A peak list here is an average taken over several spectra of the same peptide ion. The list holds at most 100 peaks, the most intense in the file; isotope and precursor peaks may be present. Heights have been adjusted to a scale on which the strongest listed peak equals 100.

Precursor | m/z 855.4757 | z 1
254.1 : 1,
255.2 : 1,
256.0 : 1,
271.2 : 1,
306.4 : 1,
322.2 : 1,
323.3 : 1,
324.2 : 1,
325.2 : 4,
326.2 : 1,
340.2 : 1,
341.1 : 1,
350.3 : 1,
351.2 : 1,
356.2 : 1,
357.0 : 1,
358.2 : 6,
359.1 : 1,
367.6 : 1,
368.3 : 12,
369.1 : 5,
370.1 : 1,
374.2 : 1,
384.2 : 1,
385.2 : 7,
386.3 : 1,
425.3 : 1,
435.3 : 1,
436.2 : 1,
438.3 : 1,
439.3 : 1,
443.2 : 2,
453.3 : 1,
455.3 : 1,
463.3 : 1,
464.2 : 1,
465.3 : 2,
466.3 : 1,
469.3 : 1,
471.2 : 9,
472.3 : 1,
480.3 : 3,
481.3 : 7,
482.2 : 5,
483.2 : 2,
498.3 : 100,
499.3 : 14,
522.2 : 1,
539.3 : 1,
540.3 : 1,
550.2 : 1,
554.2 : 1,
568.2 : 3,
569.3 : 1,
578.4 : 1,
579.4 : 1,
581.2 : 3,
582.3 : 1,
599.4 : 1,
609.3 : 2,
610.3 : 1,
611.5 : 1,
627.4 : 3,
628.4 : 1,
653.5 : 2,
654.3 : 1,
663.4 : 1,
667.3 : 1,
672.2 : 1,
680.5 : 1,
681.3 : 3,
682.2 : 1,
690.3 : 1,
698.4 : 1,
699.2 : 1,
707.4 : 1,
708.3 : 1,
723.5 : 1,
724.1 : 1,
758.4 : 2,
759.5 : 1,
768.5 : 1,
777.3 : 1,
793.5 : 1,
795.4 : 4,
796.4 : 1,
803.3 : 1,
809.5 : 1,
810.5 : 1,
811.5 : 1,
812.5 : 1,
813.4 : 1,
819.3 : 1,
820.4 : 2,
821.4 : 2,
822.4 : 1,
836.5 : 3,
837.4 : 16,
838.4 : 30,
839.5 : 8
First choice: PMELPIR [99%]
Mods: none
Explained intensity: 60%
Cleavages seen: 4 of 6
From protein: Cytochrome c oxidase subunit 2 (Mt-co2, P00406)
Protein's organism: Rattus norvegicus
Explained peaks: y4 at 498.3, parent-NH3 at 838.4, parent-H2O at 837.4, y4 iso1 at 499.3, y3-NH3 at 368.3, b4 at 471.2, b5 at 568.2, b6 at 681.3, b4 iso1 at 472.3, b6 iso1 at 682.2, b5 iso1 at 569.3

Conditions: Sample from Rattus norvegicus. Fragmentation was done with CID. MS2 resolution: low (0.5 m/z tolerance).